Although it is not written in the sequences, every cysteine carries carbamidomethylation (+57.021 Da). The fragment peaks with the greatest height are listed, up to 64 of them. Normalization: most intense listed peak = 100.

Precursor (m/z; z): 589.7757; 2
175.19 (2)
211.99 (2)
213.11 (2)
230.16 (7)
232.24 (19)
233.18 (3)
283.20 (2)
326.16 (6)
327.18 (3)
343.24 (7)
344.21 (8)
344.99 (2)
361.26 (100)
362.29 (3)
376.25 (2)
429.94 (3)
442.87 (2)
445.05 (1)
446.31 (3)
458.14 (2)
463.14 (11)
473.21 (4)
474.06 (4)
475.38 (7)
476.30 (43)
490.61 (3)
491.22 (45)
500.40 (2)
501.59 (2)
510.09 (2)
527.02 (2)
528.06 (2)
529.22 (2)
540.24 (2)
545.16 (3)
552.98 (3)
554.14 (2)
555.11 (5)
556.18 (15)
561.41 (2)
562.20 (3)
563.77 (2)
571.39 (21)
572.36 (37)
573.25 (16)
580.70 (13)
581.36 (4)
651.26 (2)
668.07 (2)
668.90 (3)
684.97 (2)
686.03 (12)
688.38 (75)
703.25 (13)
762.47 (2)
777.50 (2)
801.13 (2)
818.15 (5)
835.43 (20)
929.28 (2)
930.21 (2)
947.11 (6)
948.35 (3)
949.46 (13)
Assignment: DNNFVLDEGR (confidence 99%)
Modified residues: none | Mass error: +0.4 ppm | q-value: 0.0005 | Species: Oryza sativa | Measured neutral mass: 1177.537 Da | Stretches of unproven order: D1-N2, V5-L6, G9-R10
Identified fragments:
b2 230.16
y2 232.24
b3-H2O 326.16
y3-H2O 343.24
y3 361.26
y3 isotope 362.29
y4-H2O 458.14
a4 463.14
b4-H2O 473.21
y8++ 475.38
y4 476.30
b4 491.22
y5-H2O 571.39
b5-H2O or y5-NH3 572.36
precursor-H2O++ 580.70
y6 688.38
b6 703.25
y7 835.43
b8-H2O 929.28
y8 949.46

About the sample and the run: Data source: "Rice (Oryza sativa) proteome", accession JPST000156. Organism: Oryza sativa. Experimental condition: material: undifferentiated cultured cells; extract: tryptic digest; fraction: SCX fraction 1. The proteins were cleaved with trypsin. Acquisition instrument: LTQ Orbitrap. Fragment masses are of low resolution, good to about 0.5 m/z.